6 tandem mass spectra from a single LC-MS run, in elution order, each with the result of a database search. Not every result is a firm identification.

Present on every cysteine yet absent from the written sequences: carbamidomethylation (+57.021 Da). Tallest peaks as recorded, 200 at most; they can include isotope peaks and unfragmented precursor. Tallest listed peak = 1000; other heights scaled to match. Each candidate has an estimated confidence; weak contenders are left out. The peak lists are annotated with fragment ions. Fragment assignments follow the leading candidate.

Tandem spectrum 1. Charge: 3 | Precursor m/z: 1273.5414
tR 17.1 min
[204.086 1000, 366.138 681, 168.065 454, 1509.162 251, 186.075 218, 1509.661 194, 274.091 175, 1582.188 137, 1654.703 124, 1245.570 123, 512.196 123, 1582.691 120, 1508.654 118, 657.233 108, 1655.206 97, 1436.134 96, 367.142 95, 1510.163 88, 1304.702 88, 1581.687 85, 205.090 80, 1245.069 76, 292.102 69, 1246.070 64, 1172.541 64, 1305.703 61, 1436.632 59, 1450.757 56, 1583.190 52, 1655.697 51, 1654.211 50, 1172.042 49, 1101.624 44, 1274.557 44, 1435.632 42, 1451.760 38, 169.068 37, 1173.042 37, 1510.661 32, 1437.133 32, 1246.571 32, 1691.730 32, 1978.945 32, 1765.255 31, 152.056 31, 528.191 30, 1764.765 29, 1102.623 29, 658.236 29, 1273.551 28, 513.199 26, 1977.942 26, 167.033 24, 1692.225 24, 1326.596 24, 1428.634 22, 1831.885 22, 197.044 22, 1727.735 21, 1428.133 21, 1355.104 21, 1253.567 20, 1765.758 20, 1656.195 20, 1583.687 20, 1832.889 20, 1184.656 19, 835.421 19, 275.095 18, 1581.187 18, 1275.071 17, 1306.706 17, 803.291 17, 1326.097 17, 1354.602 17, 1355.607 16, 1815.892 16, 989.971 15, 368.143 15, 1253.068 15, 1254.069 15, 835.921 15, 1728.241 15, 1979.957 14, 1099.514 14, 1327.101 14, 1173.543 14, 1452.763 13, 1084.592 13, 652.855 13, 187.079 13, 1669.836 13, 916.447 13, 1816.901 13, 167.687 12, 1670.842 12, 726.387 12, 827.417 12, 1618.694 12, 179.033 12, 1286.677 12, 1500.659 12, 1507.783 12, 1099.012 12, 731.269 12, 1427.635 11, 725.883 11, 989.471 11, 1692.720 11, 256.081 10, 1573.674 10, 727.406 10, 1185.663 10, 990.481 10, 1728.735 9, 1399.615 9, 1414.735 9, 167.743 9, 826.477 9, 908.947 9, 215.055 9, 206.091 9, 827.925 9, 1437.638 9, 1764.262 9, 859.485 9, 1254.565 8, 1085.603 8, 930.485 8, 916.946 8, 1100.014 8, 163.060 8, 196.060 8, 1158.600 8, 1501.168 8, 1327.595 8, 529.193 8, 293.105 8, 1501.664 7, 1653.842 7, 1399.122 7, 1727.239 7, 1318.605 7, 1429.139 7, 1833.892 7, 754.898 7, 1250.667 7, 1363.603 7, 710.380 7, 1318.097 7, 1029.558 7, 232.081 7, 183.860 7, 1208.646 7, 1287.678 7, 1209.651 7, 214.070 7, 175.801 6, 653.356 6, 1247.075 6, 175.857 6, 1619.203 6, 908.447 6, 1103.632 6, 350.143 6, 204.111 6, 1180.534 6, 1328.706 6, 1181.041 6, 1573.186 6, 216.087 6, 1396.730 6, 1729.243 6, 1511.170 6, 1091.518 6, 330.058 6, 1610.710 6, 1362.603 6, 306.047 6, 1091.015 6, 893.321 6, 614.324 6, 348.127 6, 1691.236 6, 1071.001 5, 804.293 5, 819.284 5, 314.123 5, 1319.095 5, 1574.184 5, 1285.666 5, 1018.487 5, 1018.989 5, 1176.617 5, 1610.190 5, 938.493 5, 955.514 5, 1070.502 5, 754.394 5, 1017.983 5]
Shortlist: not identified

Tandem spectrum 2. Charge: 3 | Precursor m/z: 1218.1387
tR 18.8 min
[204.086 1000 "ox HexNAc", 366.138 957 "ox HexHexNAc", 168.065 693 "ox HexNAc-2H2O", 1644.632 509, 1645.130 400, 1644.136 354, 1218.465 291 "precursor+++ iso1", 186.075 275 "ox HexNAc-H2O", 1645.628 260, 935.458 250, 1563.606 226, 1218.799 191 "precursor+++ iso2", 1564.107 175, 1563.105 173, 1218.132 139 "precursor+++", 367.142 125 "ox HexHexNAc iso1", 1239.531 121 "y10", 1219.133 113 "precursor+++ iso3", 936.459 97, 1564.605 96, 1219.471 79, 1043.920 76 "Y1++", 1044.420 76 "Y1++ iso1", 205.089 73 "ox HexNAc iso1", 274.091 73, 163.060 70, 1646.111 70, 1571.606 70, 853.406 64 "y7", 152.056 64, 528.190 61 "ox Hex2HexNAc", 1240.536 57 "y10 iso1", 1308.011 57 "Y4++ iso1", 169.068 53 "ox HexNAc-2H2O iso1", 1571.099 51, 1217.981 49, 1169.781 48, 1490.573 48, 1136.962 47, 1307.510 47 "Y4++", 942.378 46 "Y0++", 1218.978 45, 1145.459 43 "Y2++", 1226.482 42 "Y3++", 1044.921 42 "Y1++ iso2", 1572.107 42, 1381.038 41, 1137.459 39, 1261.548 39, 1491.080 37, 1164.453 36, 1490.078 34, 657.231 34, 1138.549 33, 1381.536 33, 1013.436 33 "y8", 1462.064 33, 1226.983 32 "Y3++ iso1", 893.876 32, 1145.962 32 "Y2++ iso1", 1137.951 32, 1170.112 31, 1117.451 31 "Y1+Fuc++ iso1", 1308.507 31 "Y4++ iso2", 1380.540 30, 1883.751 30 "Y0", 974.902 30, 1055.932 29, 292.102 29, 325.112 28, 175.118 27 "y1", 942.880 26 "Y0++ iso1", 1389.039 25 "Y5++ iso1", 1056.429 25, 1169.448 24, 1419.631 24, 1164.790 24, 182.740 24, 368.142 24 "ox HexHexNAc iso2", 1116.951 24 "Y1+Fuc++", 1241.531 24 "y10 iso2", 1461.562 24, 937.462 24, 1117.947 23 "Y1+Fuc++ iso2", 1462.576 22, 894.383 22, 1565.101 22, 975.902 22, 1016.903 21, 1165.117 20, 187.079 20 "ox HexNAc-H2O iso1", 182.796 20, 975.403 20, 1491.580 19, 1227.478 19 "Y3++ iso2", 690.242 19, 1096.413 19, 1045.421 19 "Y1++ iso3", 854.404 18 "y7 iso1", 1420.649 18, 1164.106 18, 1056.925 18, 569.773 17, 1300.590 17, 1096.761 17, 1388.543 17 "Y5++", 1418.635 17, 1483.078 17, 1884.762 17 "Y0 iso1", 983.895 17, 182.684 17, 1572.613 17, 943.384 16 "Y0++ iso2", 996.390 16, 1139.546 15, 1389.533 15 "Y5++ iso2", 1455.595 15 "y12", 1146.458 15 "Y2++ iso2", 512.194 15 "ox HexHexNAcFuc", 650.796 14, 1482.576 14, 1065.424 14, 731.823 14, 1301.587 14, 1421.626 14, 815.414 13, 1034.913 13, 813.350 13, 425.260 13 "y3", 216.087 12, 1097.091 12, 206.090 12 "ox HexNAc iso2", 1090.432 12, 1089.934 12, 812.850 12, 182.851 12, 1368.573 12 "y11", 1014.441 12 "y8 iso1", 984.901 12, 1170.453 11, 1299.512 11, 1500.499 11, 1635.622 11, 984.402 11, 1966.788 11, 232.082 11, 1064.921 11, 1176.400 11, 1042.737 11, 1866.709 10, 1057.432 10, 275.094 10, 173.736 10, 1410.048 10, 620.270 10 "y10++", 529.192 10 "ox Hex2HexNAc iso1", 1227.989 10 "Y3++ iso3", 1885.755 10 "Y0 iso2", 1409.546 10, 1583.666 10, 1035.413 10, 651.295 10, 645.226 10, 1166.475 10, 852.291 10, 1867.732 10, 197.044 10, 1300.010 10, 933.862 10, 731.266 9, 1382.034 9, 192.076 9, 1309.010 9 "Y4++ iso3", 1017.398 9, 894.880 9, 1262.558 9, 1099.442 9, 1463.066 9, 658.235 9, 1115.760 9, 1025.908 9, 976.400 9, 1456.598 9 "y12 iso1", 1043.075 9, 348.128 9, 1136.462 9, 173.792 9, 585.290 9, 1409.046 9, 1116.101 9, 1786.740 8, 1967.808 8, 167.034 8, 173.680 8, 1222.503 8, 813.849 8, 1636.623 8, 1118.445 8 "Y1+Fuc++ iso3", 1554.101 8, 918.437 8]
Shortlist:
  GPNCSEPECPGNCHLR plus an N-glycan near 1769 Da; its composition is open | 90%

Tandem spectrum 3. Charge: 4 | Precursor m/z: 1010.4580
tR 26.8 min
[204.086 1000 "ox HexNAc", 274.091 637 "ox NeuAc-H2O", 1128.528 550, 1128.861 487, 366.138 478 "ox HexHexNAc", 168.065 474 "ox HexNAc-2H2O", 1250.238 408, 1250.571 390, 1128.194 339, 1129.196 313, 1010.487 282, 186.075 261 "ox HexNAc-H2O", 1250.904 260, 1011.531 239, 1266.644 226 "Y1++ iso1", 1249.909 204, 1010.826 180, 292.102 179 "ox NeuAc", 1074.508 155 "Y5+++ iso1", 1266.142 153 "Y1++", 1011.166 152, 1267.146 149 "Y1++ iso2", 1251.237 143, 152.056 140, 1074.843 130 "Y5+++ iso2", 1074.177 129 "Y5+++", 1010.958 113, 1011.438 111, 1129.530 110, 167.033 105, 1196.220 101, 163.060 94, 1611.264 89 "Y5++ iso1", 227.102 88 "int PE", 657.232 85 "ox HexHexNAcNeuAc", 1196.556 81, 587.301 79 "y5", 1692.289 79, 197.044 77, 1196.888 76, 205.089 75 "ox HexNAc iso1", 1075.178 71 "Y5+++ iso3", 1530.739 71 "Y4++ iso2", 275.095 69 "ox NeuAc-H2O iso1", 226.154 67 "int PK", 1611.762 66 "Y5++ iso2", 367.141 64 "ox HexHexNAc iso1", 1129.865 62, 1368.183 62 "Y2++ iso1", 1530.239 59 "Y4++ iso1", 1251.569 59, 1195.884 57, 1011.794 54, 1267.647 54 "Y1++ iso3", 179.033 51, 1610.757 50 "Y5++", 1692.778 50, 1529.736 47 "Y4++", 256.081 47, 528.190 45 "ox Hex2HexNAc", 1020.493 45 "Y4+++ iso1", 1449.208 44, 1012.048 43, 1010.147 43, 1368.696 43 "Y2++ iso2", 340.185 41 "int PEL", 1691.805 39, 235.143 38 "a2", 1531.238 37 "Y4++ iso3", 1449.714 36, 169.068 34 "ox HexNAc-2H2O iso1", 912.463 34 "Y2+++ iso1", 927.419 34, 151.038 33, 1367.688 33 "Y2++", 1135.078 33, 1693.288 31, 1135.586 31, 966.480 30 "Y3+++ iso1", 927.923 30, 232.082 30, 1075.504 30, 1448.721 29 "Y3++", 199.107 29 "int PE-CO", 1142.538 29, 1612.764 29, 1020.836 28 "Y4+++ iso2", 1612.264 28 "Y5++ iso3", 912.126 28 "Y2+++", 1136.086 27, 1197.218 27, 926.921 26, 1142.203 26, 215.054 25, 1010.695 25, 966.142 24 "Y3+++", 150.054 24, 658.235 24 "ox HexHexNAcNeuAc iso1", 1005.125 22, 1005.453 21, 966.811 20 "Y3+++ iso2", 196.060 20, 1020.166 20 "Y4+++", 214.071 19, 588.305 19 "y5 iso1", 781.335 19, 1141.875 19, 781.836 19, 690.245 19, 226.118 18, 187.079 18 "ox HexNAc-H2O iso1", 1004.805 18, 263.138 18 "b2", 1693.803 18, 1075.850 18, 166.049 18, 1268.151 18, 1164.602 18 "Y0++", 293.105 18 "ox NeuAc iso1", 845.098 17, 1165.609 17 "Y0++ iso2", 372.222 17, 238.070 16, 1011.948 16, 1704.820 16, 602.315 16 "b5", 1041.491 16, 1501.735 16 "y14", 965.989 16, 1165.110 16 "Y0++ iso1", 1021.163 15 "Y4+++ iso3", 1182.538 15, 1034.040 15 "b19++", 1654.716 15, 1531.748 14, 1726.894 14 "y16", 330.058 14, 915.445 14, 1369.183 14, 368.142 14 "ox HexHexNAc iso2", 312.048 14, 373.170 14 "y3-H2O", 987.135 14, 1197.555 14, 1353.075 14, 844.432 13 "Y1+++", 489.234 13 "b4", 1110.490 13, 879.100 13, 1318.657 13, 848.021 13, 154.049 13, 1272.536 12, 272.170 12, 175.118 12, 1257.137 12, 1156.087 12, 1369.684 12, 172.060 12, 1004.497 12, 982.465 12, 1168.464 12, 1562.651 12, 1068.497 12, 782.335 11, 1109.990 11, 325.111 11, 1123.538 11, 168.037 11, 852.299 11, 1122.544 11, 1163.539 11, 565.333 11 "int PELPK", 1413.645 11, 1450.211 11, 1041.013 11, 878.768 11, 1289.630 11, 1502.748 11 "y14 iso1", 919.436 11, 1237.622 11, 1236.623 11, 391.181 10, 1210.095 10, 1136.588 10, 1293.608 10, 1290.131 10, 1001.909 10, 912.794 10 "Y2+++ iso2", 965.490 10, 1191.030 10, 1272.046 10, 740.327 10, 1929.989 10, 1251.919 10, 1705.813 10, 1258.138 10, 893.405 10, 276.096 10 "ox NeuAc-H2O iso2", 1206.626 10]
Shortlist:
  VYPELPKPSISSN[Glycan:HexNAc3Hex5NeuAc1]NSKPVEDK | 90%
Elemental formula: C168H272N30O83
Calculated monoisotopic mass: 4037.7985 Da

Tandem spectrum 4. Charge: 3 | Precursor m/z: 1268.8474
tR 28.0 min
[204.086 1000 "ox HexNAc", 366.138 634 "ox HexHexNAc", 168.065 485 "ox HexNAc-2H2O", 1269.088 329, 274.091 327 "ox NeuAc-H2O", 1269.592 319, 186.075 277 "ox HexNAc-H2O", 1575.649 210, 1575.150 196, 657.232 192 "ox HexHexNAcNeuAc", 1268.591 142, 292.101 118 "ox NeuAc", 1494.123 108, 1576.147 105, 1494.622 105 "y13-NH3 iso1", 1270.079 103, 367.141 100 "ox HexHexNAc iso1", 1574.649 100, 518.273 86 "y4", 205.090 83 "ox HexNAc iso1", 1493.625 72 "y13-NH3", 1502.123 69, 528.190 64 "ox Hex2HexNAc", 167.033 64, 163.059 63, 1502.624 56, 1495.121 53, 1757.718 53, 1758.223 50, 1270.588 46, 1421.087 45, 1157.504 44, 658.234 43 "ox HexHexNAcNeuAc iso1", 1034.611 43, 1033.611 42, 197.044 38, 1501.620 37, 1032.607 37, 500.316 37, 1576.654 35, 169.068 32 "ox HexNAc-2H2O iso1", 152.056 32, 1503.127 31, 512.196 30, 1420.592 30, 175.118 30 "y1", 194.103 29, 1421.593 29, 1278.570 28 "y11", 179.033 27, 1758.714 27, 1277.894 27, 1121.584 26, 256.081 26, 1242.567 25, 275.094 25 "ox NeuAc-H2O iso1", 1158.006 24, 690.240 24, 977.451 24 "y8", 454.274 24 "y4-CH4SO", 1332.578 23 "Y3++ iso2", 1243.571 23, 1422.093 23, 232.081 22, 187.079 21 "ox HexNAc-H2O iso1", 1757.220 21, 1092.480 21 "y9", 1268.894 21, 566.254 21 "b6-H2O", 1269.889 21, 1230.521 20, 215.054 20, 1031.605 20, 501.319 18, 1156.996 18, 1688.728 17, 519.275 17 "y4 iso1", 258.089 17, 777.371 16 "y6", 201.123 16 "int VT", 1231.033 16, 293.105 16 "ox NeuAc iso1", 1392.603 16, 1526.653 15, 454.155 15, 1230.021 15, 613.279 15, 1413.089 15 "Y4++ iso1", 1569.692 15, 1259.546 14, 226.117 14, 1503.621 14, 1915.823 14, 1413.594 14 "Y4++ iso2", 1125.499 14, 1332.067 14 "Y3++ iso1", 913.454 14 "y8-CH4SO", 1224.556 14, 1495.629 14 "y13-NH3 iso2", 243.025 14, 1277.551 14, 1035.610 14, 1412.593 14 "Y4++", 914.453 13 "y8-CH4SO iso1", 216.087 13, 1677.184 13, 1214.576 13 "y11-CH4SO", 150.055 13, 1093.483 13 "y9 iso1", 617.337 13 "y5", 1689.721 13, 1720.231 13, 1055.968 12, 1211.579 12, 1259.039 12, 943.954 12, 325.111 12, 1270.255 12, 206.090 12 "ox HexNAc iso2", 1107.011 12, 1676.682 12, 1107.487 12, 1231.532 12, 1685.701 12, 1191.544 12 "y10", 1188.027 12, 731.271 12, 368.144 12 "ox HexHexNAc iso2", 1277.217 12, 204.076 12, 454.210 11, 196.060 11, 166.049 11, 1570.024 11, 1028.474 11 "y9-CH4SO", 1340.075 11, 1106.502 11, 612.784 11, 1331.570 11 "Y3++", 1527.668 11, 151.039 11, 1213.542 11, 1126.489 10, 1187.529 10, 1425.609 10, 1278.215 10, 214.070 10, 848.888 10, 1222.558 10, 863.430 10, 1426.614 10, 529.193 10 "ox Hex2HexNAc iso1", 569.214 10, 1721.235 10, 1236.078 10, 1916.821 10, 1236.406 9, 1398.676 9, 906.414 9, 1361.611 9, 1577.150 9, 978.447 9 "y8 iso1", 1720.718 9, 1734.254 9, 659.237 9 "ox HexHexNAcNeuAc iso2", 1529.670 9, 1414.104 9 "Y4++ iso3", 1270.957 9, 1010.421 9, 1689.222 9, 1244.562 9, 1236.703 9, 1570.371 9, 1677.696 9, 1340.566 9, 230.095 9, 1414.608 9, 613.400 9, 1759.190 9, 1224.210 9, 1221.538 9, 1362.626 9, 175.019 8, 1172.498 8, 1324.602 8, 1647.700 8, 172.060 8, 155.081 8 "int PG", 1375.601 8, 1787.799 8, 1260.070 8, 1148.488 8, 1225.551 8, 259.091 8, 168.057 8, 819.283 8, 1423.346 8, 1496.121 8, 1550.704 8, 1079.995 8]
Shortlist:
  EPGSNVTMSVDAECVPM[Oxidation]VR, glycosylated (about 1711 Da of glycan, composition uncertain) | 90%

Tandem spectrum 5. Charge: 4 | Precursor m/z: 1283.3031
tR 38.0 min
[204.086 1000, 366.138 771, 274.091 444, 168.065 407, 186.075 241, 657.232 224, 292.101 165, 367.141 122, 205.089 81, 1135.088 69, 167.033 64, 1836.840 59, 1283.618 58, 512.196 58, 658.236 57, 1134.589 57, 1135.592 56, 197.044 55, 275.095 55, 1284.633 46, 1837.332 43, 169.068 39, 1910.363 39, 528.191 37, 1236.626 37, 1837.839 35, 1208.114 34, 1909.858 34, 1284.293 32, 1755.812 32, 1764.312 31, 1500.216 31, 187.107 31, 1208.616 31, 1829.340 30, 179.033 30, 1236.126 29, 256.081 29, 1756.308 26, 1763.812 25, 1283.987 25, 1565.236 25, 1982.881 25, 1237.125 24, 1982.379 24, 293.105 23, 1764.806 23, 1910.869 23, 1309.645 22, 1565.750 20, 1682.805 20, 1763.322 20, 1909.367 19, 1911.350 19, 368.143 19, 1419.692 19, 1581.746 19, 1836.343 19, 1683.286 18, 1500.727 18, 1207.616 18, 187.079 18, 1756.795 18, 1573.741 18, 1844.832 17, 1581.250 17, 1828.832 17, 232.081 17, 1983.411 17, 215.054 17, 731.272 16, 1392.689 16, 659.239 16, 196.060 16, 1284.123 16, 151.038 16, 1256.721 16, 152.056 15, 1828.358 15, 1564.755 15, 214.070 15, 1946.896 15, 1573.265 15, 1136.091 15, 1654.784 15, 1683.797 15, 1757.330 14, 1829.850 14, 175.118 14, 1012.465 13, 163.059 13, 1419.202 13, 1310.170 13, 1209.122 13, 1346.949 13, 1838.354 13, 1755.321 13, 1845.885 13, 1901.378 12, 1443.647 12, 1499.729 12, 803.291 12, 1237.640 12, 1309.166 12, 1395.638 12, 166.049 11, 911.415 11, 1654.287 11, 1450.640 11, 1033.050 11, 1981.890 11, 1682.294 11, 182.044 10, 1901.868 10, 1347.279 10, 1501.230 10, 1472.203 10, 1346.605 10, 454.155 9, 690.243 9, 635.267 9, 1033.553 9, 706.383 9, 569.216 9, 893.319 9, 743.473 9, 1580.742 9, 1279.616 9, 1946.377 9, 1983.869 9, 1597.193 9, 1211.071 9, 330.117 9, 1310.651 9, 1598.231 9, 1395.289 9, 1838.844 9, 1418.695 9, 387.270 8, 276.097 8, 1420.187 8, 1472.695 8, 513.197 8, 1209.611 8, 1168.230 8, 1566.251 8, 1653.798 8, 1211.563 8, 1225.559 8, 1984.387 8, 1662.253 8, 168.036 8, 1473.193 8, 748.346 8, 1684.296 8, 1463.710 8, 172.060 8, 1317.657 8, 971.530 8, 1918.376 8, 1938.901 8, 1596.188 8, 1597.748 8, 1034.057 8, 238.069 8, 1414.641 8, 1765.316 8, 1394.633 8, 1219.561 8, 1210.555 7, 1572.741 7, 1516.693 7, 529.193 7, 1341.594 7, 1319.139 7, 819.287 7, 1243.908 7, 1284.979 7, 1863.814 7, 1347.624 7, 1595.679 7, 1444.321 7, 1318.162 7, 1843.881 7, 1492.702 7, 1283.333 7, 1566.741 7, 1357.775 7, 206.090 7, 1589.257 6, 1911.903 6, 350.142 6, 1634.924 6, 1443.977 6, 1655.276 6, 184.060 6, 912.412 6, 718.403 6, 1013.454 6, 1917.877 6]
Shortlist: unidentified

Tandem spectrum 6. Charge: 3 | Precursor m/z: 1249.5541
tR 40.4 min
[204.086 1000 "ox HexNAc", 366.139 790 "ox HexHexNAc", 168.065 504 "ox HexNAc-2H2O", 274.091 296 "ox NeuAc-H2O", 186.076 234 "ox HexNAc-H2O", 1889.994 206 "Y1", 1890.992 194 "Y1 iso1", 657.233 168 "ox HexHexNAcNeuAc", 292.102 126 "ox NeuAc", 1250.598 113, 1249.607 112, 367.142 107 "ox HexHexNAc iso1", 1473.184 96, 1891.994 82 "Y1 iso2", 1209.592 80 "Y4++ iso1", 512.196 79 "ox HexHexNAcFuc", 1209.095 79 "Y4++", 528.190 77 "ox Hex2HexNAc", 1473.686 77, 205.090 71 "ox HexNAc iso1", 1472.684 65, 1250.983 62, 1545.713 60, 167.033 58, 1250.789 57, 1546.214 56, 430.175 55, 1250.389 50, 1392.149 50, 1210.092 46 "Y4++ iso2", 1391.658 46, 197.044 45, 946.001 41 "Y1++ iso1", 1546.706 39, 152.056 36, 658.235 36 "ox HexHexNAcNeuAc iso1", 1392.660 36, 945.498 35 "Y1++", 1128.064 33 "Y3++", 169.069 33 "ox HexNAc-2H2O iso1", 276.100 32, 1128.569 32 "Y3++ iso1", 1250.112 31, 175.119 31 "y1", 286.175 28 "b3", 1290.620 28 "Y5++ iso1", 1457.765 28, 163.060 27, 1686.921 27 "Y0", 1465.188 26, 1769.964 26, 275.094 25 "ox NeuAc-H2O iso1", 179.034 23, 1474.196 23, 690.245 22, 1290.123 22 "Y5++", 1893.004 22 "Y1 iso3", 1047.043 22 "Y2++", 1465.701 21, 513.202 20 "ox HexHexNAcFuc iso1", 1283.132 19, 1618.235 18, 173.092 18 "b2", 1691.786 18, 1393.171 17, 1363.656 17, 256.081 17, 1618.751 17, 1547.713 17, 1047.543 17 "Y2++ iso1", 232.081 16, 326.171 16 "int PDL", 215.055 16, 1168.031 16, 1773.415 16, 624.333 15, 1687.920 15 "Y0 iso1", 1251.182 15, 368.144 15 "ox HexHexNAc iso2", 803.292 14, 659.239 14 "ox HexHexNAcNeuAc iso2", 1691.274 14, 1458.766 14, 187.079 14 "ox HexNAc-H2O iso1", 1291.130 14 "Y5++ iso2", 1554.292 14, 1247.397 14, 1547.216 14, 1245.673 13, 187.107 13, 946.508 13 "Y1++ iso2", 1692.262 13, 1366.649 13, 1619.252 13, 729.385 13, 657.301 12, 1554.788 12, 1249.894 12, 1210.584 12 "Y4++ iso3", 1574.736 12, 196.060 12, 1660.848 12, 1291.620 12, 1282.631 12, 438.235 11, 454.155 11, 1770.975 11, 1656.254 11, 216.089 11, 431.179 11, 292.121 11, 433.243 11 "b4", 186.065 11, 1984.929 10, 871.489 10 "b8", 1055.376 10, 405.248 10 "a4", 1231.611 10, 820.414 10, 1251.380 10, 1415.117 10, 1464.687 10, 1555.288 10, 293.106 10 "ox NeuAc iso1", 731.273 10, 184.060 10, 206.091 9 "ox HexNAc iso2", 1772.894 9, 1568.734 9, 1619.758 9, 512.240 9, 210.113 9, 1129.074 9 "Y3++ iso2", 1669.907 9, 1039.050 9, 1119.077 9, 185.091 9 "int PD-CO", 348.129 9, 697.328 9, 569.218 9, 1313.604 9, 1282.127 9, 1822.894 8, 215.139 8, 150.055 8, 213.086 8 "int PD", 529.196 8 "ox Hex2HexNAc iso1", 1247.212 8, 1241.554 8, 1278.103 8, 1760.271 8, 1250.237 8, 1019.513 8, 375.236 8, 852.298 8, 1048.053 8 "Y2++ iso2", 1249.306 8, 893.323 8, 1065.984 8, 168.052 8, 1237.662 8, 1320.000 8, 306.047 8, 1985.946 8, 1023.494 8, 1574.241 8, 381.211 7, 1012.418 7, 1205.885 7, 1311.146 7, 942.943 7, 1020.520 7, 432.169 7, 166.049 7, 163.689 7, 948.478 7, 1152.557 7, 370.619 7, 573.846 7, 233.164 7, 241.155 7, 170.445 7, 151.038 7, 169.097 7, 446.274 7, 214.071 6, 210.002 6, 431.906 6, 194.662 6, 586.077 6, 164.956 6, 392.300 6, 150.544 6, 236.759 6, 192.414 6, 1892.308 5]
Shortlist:
  TALFPDLLAQGN[Glycan:HexNAc4Hex5Fuc1NeuAc1]ASLR | 90%
Elemental formula: C154H252N26O80
Calculated monoisotopic mass: 3745.6450 Da

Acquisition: Protein cleavage by trypsin. The fragments were produced by HCD.